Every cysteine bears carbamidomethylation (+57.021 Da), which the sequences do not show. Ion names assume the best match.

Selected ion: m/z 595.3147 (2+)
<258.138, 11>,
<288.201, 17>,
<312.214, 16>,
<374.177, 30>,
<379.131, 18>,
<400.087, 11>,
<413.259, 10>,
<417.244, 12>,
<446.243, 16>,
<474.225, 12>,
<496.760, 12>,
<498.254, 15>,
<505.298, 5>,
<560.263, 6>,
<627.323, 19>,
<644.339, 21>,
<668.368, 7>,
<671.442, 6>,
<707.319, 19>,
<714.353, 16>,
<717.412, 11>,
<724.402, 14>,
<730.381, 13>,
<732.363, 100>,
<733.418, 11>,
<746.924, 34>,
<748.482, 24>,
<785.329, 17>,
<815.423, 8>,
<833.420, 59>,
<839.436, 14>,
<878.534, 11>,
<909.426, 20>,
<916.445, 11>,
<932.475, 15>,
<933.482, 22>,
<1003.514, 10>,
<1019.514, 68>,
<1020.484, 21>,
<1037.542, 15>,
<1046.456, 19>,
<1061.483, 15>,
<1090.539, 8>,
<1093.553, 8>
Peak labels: 732.363 is y5, 1019.514 is y8, 833.420 is y6, 644.339 is b6, 288.201 is y2, 714.353 is y5-H2O, 932.475 is y7, 417.244 is y3, 258.138 is b3, 1090.539 is y9
Top hit: VASVTWEQ[Deamidated]IR - 0.99
Modified residues: deamidation on Q8; Theoretical neutral mass: 1188.6139 Da; Neutral mass: 1188.615 Da

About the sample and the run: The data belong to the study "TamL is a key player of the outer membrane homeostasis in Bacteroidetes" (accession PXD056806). The sample was prepared from Flavobacterium johnsoniae. Recorded for this sample: medium: CYE medium. Proteolysis was carried out with trypsin. Source instrument: timsTOF Pro.